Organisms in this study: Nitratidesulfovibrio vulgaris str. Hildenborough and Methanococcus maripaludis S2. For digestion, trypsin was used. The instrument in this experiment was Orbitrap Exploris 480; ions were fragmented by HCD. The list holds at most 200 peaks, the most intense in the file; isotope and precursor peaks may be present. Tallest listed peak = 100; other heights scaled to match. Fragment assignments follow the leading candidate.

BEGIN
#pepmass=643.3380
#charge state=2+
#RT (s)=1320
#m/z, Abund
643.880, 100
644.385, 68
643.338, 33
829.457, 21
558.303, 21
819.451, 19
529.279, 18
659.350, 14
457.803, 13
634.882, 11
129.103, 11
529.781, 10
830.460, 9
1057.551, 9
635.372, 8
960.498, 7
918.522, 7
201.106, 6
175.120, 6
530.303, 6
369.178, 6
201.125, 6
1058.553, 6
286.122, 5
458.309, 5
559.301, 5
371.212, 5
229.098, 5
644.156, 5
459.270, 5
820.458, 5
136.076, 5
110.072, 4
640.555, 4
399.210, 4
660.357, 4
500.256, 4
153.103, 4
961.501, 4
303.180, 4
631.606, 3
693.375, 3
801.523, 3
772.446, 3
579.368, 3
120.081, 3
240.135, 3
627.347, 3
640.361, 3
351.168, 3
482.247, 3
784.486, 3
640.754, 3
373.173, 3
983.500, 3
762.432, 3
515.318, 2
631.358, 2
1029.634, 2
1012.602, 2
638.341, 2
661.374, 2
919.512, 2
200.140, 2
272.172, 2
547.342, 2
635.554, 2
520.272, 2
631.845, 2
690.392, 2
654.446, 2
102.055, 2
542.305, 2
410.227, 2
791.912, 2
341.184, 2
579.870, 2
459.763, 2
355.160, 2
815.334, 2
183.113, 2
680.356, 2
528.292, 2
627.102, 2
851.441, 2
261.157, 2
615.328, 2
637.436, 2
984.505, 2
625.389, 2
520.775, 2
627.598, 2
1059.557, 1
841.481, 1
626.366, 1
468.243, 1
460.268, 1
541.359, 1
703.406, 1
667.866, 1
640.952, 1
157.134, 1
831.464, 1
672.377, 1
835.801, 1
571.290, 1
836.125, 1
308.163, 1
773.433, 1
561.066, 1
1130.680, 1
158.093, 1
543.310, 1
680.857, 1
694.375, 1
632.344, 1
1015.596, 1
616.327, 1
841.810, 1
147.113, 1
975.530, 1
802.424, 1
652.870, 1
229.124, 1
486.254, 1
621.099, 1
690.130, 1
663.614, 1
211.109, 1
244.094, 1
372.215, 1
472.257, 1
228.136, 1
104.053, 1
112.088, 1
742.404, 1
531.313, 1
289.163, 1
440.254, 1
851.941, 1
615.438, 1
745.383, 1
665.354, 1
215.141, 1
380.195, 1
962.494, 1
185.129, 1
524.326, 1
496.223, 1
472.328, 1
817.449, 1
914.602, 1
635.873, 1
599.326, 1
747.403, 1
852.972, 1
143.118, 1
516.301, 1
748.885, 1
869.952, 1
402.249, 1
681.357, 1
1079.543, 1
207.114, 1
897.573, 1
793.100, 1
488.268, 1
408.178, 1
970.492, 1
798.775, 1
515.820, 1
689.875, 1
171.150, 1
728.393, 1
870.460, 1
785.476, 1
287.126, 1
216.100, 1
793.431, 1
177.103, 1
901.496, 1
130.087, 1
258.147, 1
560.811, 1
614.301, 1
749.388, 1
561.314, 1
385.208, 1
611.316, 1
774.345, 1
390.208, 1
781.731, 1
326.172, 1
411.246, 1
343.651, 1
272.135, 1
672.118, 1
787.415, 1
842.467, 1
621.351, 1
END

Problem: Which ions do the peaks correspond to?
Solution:
* 643.338 = prec^2+
* 829.457 = y9
* 558.303 = y6
* 529.279 = y11^2+
* 659.350 = y7
* 529.781 = y11^2+ isotope
* 830.460 = y9 isotope
* 1057.551 = y11
* 960.498 = y10
* 175.120 = y1
* 201.125 = a2
* 1058.553 = y11 isotope
* 286.122 = PMG internal
* 559.301 = y6 isotope
* 399.210 = PMGL internal
* 660.357 = y7 isotope
* 500.256 = PMGLT internal
* 961.501 = y10 isotope
* 303.180 = y3
* 983.500 = b10
* 520.272 = y11-H2O^2+
* 102.055 = a1
* 984.505 = b10 isotope
* 520.775 = y11-H2O^2+ isotope
* 1059.557 = y11 2nd isotope
* 831.464 = y9 2nd isotope
* 308.163 = b3-H2O
* 158.093 = y1-NH3
* 211.109 = b2-H2O
* 104.053 = immonium M
* 112.088 = immonium R-NH3
* 496.223 = b5-H2O
* 287.126 = PMG internal isotope
* 216.100 = SAG internal
* 390.208 = y4
* 326.172 = b3

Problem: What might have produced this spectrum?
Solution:
1) EVPMGLTPASAGR, firm, 99%
Probable co-eluting peptide: EKDIFILRPR, 2+, precursor 643.89. Ions: b2 258.147, y2 272.172, b3 373.173, y4 541.359, y5 654.446, y7 914.602, b8 1015.596